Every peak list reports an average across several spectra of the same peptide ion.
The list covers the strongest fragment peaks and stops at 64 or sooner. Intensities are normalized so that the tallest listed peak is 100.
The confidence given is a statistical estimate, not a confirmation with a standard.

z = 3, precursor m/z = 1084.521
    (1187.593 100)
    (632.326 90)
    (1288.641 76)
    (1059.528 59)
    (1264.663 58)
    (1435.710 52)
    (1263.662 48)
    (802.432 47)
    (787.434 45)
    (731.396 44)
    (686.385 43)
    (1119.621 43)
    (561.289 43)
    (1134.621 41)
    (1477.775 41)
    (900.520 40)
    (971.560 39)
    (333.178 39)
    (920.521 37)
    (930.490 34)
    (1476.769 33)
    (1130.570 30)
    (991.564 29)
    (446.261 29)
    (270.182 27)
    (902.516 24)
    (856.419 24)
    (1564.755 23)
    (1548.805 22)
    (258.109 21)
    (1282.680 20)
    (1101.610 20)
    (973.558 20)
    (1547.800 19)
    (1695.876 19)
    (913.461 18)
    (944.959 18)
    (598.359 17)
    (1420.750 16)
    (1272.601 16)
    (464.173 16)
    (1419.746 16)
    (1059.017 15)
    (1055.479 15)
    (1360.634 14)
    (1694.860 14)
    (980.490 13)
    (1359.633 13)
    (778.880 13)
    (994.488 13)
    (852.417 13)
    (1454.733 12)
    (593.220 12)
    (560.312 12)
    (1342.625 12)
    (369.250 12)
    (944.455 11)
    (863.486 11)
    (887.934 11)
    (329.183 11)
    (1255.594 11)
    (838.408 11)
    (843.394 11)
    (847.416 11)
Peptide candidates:
- SN(deam)FDGKN(deam)HDTGVSPVFAGGVEYAITPEIATR	0.90
Modified residues: deamidation on N2 and deamidation on N7; Chemical formula: C143H215N37O50; Theoretical neutral mass: 3250.5419 Da; Share of listed intensity explained: 33%; Backbone bonds with an ion: 10 of 30; Residues the ladder does not order: S1-V15, G19-V20, P26-R31
Peak assignments: 632.326 = y11(2+), 686.385 = y6, 787.434 = y7, 900.520 = y8, 971.560 = y9, 1134.621 = y10, 1263.662 = y11, 1264.663 = y11 iso1, 1419.746 = y13, 1420.750 = y13 iso1, 1476.769 = y14, 1477.775 = y14 iso1, 1547.800 = y15, 1548.805 = y15 iso1, 1694.860 = y16, 1695.876 = y16 iso1

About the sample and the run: Sample: Escherichia coli. Fragmentation by HCD.